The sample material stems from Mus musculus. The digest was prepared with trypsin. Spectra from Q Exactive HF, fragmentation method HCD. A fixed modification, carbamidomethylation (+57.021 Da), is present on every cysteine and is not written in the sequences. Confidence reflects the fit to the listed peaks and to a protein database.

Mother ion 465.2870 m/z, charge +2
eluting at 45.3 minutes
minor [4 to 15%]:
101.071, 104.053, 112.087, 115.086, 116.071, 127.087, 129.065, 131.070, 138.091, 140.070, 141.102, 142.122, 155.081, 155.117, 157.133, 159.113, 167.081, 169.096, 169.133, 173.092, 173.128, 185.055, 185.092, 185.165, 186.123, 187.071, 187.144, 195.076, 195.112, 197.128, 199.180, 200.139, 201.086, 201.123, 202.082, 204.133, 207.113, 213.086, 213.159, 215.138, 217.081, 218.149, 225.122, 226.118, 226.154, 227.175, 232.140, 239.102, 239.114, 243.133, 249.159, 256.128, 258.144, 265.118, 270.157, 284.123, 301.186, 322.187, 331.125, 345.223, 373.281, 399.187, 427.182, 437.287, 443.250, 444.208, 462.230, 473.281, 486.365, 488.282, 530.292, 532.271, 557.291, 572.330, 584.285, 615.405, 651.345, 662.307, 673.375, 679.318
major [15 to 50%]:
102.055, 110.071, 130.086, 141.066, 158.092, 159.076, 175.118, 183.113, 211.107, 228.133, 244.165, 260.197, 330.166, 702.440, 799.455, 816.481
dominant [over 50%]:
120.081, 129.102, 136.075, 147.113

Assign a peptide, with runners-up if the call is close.
LNSELLLK 99%

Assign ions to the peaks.
102.055 E immonium, 129.102 y1-H2O, 130.086 y1-NH3, 147.113 y1, 200.139 a2, 211.107 b2-NH3, 228.133 b2, 260.197 y2, 330.166 int SEL, 331.125 int NSE, 373.281 y3, 427.182 b4-NH3, 443.250 int SELL, 444.208 b4, 486.365 y4, 557.291 b5, 615.405 y5, 702.440 y6, 799.455 y7-NH3, 816.481 y7

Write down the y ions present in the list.
y1, y2, y3, y4, y5, y6 and y7.